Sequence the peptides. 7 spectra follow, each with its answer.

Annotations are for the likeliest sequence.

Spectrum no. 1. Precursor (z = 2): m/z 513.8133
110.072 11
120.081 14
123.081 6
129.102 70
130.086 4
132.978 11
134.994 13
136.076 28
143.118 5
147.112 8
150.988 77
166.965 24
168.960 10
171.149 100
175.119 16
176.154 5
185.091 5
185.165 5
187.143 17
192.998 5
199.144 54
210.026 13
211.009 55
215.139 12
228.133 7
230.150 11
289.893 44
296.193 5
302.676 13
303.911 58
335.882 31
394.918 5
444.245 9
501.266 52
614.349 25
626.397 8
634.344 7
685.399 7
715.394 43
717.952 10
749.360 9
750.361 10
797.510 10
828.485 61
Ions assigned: 147.112 is y1+ +K | 444.245 is y4+ +PAE | 501.266 is y5+ +G | 614.349 is y6+ +I | 715.394 is y7+ +T | 828.485 is y8+ +I | 199.144 is b2+ +VV | 129.102 is y1-H2O+ | 130.086 is y1-NH3+ | 171.149 is a2+
Best candidate: VVITIGPAEK (0.99)
Formula: C47H83N11O14
Mass error: -0.0 ppm
Bonds covered: 6 of 9
Residues the ladder does not order: P7-E9

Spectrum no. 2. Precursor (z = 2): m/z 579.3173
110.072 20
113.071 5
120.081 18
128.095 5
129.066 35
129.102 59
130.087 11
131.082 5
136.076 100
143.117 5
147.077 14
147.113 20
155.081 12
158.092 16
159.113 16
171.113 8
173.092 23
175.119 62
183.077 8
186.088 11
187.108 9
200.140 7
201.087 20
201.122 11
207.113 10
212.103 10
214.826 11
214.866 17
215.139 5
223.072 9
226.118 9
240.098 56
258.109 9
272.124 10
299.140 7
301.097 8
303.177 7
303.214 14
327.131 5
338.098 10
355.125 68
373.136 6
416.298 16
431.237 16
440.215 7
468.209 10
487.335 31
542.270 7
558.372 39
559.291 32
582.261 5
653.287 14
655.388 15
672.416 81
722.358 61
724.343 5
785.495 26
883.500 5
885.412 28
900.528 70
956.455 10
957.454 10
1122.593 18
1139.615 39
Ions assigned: 175.119 is y1+ +R | 303.214 is y2+ +K | 416.298 is y3+ +L | 487.335 is y4+ +A | 558.372 is y5+ +A | 672.416 is y6+ +N | 785.495 is y7+ +L | 900.528 is y8+ +D | 258.109 is b2+ +EQ | 373.136 is b3+ +D | 158.092 is y1-NH3+ | 655.388 is y6-NH3+ | 883.500 is y8-NH3+ | 240.098 is b2-H2O+ | 355.125 is b3-H2O+ | 468.209 is b4-H2O+ | 653.287 is b6-H2O+ | 186.088 is internal NA
Best candidate: EQDLNAALKR (0.99)
Formula: C48H84N16O17
Mass error: +0.0 ppm
Bonds covered: 8 of 9
Residues the ladder does not order: E1-Q2

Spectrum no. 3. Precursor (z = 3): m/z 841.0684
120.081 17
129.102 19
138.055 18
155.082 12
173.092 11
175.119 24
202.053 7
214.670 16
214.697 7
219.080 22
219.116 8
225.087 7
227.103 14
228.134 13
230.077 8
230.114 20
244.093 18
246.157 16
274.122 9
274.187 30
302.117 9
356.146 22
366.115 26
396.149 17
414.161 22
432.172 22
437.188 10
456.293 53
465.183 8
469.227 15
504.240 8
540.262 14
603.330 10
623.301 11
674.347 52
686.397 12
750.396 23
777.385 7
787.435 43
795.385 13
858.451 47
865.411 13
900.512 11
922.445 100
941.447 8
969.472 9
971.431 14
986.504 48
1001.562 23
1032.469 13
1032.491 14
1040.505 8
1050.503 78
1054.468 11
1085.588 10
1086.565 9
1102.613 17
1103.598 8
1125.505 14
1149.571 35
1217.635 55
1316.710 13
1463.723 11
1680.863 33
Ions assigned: 175.119 is y1+ +R | 246.157 is y2+ +A | 456.293 is y4+ +PI | 603.330 is y5+ +M[Oxidation] | 750.396 is y6+ +F | 922.445 is y8+ +GD | 1050.503 is y9+ +Q | 1149.571 is y10+ +V | 244.093 is b3+ +AGD | 432.172 is b5+ +ST | 971.431 is b10+ | 686.397 is y6-CH4SO+ | 858.451 is y8-CH4SO+ | 986.504 is y9-CH4SO+ | 1032.491 is y9-H2O+ | 414.161 is b5-H2O+ | 1054.468 is b11-H2O+ | 1125.505 is b12-H2O+ | 356.146 is internal PEE | 469.227 is internal PEEL | 540.262 is internal PEELA | 120.081 is Imm-F
Best candidate: AGDSTPEELATATQVQGDFM[Oxidation]PIAR (0.99)
Formula: C106H169N29O40S
Mass error: +1.2 ppm
Bonds covered: 11 of 23
Residues the ladder does not order: A1-D3, S4-T5, P6-A10, T11-Q14, G17-D18, P21-I22

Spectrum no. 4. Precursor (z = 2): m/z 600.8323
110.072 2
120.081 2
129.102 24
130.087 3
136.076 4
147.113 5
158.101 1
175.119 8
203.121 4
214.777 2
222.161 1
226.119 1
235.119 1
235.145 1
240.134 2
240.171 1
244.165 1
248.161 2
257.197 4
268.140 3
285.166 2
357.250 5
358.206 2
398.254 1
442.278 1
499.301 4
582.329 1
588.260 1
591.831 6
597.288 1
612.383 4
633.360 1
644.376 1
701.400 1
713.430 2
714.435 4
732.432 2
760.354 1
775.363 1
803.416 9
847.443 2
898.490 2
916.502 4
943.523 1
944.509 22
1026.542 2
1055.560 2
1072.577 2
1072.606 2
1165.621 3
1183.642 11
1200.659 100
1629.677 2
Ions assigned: 175.119 is y1+ +R | 803.416 is y8+ | 916.502 is y9+ +L | 1072.606 is y10+ +R | 285.166 is b2+ +QR | 398.254 is b3+ +L | 898.490 is b9+ | 1026.542 is b10+ +Q | 268.140 is b2-NH3+ | 591.831 is prec-H2O++ | 1200.659 is prec+ | 120.081 is Imm-F
Best candidate: QRLPGGFAAQR (0.98)
Formula: C52H85N19O14
Mass error: -1.9 ppm
Bonds covered: 5 of 10
Residues the ladder does not order: P4-A9

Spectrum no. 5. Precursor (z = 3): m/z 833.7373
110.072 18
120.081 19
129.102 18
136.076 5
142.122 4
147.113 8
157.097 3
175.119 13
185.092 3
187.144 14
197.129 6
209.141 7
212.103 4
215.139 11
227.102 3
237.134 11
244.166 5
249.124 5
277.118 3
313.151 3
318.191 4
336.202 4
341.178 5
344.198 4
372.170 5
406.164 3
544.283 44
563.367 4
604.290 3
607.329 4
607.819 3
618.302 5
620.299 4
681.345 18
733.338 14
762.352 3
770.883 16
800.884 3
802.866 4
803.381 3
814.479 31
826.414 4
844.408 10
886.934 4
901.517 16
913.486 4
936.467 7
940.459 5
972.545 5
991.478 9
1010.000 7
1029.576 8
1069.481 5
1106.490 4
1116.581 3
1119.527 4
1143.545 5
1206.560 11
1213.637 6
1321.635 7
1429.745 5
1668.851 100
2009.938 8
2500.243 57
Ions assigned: 175.119 is y1+ +R | 544.283 is y5+ | 681.345 is y6+ +H | 341.178 is y6++ | 844.408 is y7+ +Y | 991.478 is y8+ +F | 1119.527 is y9+ +Q | 1206.560 is y10+ +S | 802.866 is y13++ +NFH | 940.459 is y15++ +FK | 1069.481 is y17++ +EE | 762.352 is y18+++ +F | 215.139 is b2+ +LT | 620.299 is b5+ +FEE | 197.129 is b2-H2O+ | 344.198 is b3-H2O+ | 187.144 is a2+ | 372.170 is internal FHS | 406.164 is internal FEE | 110.072 is Imm-H | 120.081 is Imm-F | 136.076 is Imm-Y
Best candidate: LTFEEFKNFHSQFYHPSNAR (0.90)
Formula: C116H159N31O32
Mass error: +5.3 ppm
Bonds covered: 11 of 19
Residues the ladder does not order: L1-T2, F6-K7, N8-H10, P16-A19

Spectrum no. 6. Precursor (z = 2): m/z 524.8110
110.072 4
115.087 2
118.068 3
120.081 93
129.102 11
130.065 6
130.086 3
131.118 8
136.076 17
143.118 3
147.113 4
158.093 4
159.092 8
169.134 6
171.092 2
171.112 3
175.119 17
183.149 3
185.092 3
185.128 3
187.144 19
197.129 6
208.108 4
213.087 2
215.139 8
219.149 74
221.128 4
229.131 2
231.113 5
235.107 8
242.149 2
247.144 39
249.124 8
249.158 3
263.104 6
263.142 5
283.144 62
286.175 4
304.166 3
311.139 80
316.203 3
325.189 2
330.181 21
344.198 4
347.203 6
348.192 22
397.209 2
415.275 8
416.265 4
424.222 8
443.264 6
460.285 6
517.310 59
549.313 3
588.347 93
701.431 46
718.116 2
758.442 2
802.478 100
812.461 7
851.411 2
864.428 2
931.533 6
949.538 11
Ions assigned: 175.119 is y1+ +R | 347.203 is y3+ +TA | 460.285 is y4+ +L | 517.310 is y5+ +G | 588.347 is y6+ +A | 701.431 is y7+ +L | 802.478 is y8+ +T | 949.538 is y9+ +F | 247.144 is b2+ +VF | 348.192 is b3+ +T | 158.093 is y1-NH3+ | 931.533 is y9-H2O+ | 229.131 is b2-H2O+ | 330.181 is b3-H2O+ | 443.264 is b4-H2O+ | 219.149 is a2+ | 143.118 is internal GL-CO | 171.112 is internal GL | 185.128 is internal LA | 187.144 is internal TL-CO | 197.129 is internal TL-H2O | 215.139 is internal TL | 221.128 is internal FT-CO | 231.113 is internal FT-H2O | 242.149 is internal LAG | 249.124 is internal FT | 286.175 is internal TLA | 120.081 is Imm-F
Best candidate: VFTLAGLTAR (0.99)
Formula: C48H81N13O13
Mass error: -0.2 ppm
Bonds covered: 8 of 9
Residues the ladder does not order: T8-A9

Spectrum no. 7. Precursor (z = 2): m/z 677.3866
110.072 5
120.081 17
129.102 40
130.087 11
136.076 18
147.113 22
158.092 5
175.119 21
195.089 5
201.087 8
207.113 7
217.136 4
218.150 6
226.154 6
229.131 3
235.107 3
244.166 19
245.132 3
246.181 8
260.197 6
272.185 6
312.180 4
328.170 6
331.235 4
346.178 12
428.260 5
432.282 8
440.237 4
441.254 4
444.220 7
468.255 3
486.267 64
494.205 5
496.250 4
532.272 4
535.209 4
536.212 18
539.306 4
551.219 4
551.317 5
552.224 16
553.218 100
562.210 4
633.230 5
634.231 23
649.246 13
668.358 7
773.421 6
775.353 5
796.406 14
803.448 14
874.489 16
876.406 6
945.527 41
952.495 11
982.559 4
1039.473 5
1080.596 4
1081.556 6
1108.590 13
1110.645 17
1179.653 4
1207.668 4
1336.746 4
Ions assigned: 147.113 is y1+ +K | 246.181 is y2+ +V | 551.317 is y5+ +AAY | 803.448 is b7+ | 874.489 is b8+ +A | 945.527 is b9+ +A | 1108.590 is b10+ +Y | 1207.668 is b11+ +V | 129.102 is y1-H2O+ | 130.087 is y1-NH3+ | 1179.653 is y11-H2O+ | 1080.596 is a10+ | 110.072 is Imm-H | 136.076 is Imm-Y
Best candidate: RPAHLLDAAYVK (0.90)
Formula: C62H100N18O16
Mass error: +1.6 ppm
Bonds covered: 5 of 11
Residues the ladder does not order: R1-D7

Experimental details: In terms of species, the sample is from Brachypodium distachyon. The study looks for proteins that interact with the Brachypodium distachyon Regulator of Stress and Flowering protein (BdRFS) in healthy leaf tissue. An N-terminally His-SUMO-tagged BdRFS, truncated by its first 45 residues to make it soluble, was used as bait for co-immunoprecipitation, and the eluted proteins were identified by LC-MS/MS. Peptides were generated by digestion with trypsin. Mass spectrometer: Q Exactive HF. Fragments with a clear isotope pattern were recalculated as singly charged ions.